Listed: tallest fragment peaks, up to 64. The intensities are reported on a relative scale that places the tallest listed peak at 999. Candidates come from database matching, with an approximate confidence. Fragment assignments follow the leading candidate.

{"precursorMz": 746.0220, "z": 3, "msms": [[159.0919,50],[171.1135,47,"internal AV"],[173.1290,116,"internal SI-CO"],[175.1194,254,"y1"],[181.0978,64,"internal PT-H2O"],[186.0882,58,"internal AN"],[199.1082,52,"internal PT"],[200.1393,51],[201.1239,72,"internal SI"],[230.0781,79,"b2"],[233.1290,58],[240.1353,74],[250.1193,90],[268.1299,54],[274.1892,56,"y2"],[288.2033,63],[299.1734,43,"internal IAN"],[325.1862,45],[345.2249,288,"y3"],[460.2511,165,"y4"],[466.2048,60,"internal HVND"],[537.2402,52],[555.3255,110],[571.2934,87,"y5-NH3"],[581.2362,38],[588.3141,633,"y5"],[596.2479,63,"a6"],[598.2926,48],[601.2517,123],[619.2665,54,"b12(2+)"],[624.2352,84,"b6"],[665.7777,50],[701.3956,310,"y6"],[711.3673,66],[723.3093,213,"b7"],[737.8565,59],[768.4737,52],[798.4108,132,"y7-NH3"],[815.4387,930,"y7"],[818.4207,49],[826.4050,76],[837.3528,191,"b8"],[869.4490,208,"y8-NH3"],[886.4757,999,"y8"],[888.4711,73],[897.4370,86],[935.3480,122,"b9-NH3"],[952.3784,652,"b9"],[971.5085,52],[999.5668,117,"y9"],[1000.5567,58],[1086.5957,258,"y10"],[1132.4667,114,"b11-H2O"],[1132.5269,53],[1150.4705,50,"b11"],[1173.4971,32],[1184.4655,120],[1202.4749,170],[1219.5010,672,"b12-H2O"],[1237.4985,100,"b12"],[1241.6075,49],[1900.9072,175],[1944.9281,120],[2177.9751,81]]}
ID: DNGEAHVNDPTSIANIQDAVR (secure)
Mods: none
Elemental formula: C91H146N30O36
Calculated monoisotopic mass: 2235.0516 Da
Share of listed intensity explained: 76%
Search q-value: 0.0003
Observed mass: 2235.044 Da

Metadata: The sample comes from Sordaria macrospora. Sample details: material: mycelium; medium: Sordaria Westergaard's medium with 50 nM biotin and 40 mg/L arginine; time: 4 days growth; treatment: biotin boost 10 µM, 30 min; extract: biotin affinity purification (Strep-Tactin). Enzyme: trypsin. Mass spectrometer used: Q Exactive HF. Peaks come from MaxQuant's processed lists, in which most multiply charged fragments are given as 1+.